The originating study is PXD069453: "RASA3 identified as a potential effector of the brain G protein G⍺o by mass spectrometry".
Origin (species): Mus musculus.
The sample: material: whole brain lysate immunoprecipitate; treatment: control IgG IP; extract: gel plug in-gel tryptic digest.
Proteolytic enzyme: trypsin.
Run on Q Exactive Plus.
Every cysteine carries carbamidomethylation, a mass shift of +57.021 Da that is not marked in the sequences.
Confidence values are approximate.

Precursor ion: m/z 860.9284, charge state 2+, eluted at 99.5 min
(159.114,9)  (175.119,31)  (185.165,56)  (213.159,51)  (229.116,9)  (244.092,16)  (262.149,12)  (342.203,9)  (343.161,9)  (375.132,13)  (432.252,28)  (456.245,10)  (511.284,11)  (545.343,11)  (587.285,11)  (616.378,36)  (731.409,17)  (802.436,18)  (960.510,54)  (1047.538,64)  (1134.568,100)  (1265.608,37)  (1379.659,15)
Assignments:
175.119: y1 +R
262.149: y2 +S
432.252: y4 +GL
545.343: y5 +L
616.378: y6 +A
731.409: y7 +D
802.436: y8 +A
960.510: y10 +GT
1047.538: y11 +S
1134.568: y12 +S
1265.608: y13 +M
1379.659: y14 +N
213.159: b2 +LV
342.203: b3 +E
456.245: b4 +N
587.285: b5 +M
185.165: a2
229.116: int VE
244.092: int EN
343.161: int VEN
375.132: int ENM
Top candidate: LVENMSSGTADALGLSR
Estimated probability: 99%
Mods: none
Error: -2.3 ppm
Explained intensity: 97%
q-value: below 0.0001
Order not fixed by the main ion series: L1-V2, G8-T9, G14-L15